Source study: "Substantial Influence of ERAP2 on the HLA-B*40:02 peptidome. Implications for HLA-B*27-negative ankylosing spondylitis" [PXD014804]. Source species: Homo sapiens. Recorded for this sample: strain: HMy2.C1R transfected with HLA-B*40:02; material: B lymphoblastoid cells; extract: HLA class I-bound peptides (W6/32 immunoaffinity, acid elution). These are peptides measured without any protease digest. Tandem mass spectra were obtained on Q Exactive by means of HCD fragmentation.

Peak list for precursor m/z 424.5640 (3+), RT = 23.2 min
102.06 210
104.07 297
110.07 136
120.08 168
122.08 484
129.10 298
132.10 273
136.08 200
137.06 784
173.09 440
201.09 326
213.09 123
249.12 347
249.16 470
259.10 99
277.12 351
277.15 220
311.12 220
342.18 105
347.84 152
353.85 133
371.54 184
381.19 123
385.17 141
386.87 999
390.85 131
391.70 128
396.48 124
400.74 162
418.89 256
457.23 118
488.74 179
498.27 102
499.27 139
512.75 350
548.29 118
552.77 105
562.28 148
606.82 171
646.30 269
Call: REGERREQVL (90%)
Modifications: none
Monoisotopic mass: 1270.6742 Da
Bond coverage: 3 of 9
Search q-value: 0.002
Organism: Homo sapiens
Residues the ladder does not order: R1-E4, R5-E7, Q8-V9
Annotation: 512.75 -> b8-NH3++ | 132.10 -> y1+ | 418.89 -> prec-NH3+++ | 102.06 -> Imm-E | 400.74 -> y6++ | 562.28 -> b9-NH3++ | 457.23 -> b7++